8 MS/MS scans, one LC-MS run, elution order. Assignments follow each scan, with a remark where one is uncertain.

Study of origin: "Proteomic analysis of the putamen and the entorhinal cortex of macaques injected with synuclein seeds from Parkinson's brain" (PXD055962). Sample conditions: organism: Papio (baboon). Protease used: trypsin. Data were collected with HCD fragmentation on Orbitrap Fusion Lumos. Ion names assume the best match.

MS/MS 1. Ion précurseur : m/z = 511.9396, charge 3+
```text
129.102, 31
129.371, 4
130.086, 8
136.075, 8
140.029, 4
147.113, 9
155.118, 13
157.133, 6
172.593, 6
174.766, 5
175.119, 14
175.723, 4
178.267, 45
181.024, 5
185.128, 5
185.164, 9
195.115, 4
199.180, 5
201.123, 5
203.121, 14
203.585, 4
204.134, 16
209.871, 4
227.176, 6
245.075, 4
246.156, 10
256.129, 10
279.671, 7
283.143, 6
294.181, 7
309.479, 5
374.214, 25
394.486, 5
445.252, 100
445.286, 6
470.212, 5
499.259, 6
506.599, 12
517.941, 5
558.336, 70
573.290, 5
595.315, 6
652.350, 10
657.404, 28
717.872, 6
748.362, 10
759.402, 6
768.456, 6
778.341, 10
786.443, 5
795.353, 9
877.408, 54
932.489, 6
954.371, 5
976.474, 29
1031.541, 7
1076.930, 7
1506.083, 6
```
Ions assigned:
| m/z | ion |
|---|---|
| 157.13 | int IA-CO |
| 175.12 | y1+ |
| 185.13 | int IA |
| 203.12 | a2+ |
| 246.16 | y2+ |
| 279.67 | y5++ |
| 374.21 | y3+ |
| 445.25 | y4+ |
| 558.34 | y5+ |
| 652.35 | y12++ |
| 657.40 | y6+ |
| 717.87 | y13++ |
| 748.36 | b7+ |
| 786.44 | y7+ |
| 877.41 | b8+ |
| 976.47 | b9+ |
| 1031.54 | y10+ |
Call: VMSK[+57.0215]SSAEVIAQAR
Chance of being right: 0.70
Could also be: something unlisted (0.30)

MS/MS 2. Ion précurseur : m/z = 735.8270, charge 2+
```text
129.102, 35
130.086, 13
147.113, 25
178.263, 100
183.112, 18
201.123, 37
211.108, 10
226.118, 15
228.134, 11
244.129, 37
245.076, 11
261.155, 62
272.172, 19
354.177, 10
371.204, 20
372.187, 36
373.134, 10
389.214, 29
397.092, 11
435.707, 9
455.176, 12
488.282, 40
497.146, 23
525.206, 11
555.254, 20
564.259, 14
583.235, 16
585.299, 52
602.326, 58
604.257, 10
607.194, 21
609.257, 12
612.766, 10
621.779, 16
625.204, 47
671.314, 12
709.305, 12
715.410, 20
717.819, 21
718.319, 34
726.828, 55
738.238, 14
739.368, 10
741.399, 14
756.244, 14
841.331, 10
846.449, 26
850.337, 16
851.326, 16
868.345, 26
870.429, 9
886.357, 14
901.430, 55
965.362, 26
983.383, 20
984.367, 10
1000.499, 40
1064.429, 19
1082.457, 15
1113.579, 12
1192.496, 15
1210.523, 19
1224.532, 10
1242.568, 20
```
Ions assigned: nothing assigned
Call: no peptide assigned

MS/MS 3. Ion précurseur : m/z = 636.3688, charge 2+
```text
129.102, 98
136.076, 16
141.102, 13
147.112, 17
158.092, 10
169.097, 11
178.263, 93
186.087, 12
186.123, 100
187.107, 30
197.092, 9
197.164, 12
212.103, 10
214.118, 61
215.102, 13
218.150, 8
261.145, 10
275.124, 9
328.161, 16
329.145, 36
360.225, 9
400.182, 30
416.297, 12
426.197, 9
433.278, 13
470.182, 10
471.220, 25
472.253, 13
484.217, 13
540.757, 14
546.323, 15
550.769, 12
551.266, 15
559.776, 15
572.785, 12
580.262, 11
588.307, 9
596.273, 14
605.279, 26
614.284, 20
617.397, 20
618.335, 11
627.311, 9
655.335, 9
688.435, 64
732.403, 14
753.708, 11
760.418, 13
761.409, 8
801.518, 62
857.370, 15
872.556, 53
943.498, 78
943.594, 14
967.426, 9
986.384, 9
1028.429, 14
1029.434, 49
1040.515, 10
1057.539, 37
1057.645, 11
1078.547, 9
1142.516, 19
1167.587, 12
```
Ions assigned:
| m/z | ion |
|---|---|
| 129.10 | y1-H2O+ |
| 147.11 | y1+ |
| 187.11 | a2+ |
| 197.09 | b2-H2O+ |
| 215.10 | b2+ |
| 329.15 | b3+ |
| 400.18 | b4+ |
| 433.28 | y3+ |
| 471.22 | b5+ |
| 617.40 | y5+ |
| 655.34 | b7+ |
| 688.44 | y6+ |
| 801.52 | y7+ |
| 872.56 | y8+ |
| 943.59 | y9+ |
| 1057.65 | y10+ |
Call: DVNAAIAAIK[+57.0215]TK
Chance of being right: 0.70
Could also be: something unlisted (0.30)

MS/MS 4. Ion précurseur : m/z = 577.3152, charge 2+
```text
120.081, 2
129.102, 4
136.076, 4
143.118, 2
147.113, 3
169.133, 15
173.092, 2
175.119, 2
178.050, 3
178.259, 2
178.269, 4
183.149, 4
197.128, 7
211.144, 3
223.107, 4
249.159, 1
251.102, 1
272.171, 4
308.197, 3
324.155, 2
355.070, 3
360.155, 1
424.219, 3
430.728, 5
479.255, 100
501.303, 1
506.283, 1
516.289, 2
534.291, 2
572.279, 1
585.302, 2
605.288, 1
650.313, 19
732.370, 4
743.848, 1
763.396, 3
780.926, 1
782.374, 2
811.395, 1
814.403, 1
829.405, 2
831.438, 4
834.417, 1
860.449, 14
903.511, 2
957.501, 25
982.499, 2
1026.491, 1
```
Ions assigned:
| m/z | ion |
|---|---|
| 129.10 | y1-H2O+ |
| 136.08 | imm(Y) |
| 147.11 | y1+ |
| 169.13 | a2+ |
| 183.15 | int PI-CO |
| 197.13 | b2+ |
| 211.14 | int PI |
| 308.20 | int PPI |
| 424.22 | y4+ |
| 430.73 | y8++ |
| 479.26 | y9++ |
| 534.29 | int PPIPE |
| 650.31 | y6+ |
| 763.40 | y7+ |
| 860.45 | y8+ |
| 957.50 | y9+ |
Call: PVPPIPEYGGK
Chance of being right: 0.99
Chemical formula: C55H84N12O15
From protein: ATP synthase subunit b (ATP5PB, A0A096N2L0)

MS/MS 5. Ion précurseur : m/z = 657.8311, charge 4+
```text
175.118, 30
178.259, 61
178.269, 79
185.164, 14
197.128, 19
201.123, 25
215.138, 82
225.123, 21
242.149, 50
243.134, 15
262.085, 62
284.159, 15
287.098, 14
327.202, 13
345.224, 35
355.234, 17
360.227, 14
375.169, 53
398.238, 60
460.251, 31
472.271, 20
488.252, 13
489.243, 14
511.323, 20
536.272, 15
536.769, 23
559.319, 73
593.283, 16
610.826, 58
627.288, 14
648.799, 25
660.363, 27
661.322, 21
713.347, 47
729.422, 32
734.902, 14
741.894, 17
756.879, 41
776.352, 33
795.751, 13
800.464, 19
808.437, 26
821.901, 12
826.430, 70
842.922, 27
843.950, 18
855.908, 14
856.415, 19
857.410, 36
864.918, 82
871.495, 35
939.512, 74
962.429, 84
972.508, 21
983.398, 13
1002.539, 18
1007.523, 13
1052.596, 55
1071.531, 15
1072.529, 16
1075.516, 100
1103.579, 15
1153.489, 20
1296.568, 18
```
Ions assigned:
| m/z | ion |
|---|---|
| 175.12 | y1+ |
| 242.15 | int AAV |
| 345.22 | y3+ |
| 375.17 | int TMAA |
| 460.25 | y4+ |
| 559.32 | y5+ |
| 593.28 | b12-NH3++ |
| 729.42 | y7+ |
| 756.88 | y15++ |
| 800.46 | y8+ |
| 855.91 | y17-H2O++ |
| 856.42 | y17-NH3++ |
| 864.92 | y17++ |
| 871.50 | y9+ |
| 1002.54 | y10+ |
| 1103.58 | y11+ |
Call: AAAEVSKELSESQGHTMAAAVVDGIR at M+1
Chance of being right: 0.90
Chemical formula: C109H183N33O40S
From protein: A-kinase anchoring protein 12 (AKAP12, A0A2I3LMR5)

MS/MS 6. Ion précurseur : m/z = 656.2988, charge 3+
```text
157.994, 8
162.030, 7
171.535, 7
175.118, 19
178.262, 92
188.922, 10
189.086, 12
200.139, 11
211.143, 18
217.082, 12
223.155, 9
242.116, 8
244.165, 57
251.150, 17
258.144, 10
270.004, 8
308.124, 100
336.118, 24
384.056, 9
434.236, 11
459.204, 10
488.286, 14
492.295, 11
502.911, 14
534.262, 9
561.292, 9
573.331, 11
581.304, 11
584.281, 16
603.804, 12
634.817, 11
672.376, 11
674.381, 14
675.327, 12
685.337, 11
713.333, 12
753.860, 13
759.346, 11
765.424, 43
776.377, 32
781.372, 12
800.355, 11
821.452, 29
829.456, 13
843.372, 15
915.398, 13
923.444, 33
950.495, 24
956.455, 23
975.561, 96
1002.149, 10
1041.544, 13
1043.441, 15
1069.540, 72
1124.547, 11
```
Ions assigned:
| m/z | ion |
|---|---|
| 223.16 | a2+ |
| 251.15 | b2+ |
| 258.14 | y2-H2O+ |
| 561.29 | y5+ |
| 584.28 | b5+ |
| 675.33 | y6+ |
| 759.35 | y7-NH3+ |
| 776.38 | y7+ |
| 800.36 | b7+ |
| 923.44 | y8+ |
| 1043.44 | b9+ |
Call: HIFGEESNEFTNDLGEK at M+1
Chance of being right: 0.99
Chemical formula: C85H124N22O32
From protein: Inositol polyphosphate 1-phosphatase (INPP1, A0A096NMQ4)

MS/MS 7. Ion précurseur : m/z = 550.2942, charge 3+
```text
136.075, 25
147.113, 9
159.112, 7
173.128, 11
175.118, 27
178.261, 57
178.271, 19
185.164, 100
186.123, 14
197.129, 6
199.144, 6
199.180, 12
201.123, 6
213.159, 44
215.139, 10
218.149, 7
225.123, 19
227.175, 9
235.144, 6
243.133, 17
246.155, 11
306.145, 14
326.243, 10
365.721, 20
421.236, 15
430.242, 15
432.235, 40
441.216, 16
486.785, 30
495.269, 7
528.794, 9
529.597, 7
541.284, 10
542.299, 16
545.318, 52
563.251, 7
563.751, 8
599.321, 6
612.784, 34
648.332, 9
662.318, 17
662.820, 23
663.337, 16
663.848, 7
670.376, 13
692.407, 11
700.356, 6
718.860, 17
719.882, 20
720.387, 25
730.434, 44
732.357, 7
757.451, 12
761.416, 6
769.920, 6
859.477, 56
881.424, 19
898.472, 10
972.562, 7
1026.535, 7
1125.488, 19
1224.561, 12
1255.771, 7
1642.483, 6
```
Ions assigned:
| m/z | ion |
|---|---|
| 147.11 | y1+ |
| 185.16 | a2+ |
| 201.12 | y2-NH3+ |
| 213.16 | b2+ |
| 218.15 | y2+ |
| 326.24 | b3+ |
| 441.22 | y7++ |
| 563.25 | y9++ |
| 563.75 | y9++ iso1 |
| 612.78 | y10++ |
| 662.32 | y11++ |
| 662.82 | y11++ iso1 |
| 718.86 | y12++ |
| 881.42 | y7+ |
| 1125.49 | y9+ |
| 1224.56 | y10+ |
Call: VLLVVDEPH[+57.0215]ADWAK
Chance of being right: 0.60
Could also be: VLLVVDEPHAD[+57.0215]WAK (0.10); something unlisted (0.30)
The peaks do not settle the modification site.

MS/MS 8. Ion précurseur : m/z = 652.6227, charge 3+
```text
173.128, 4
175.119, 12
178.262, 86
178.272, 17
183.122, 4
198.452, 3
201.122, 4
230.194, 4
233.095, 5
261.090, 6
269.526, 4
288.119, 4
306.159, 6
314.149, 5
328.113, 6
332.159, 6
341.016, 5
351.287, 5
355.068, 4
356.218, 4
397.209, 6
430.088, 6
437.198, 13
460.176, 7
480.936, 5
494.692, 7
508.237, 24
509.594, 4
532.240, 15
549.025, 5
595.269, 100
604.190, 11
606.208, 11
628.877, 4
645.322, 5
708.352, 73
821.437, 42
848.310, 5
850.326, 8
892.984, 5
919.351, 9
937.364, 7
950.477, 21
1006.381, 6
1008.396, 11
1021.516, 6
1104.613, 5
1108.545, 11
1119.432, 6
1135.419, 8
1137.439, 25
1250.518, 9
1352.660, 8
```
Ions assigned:
| m/z | ion |
|---|---|
| 173.13 | int LS-CO |
| 175.12 | y1+ |
| 201.12 | int LS |
| 288.12 | int SAE |
| 306.16 | y2+ |
| 314.15 | int PFS-H2O |
| 328.11 | int ED[-18.0106]T |
| 332.16 | int PFS |
| 356.22 | int ELL |
| 437.20 | y3+ |
| 508.24 | y4+ |
| 532.24 | int PFSAE |
| 595.27 | y5+ |
| 604.19 | b5+ |
| 645.32 | int PFSAEL |
| 708.35 | y6+ |
| 821.44 | y7+ |
| 848.31 | b7+ |
| 950.48 | y8+ |
| 1006.38 | b9+ |
| 1021.52 | y9+ |
| 1108.55 | y10+ |
| 1135.42 | b10+ |
| 1352.66 | y12+ |
Call: M[+15.9949]ED[-18.0106]TEPFSAELLSAMMR
Chance of being right: 0.35
Could also be: M[+15.9949]E[-18.0106]DTEPFSAELLSAMMR (0.20); M[+15.9949]EDTE[-18.0106]PFSAELLSAMMR (0.20); M[+15.9949]EDT[-18.0106]EPFSAELLSAMMR (0.10)
The peaks do not settle the modification site.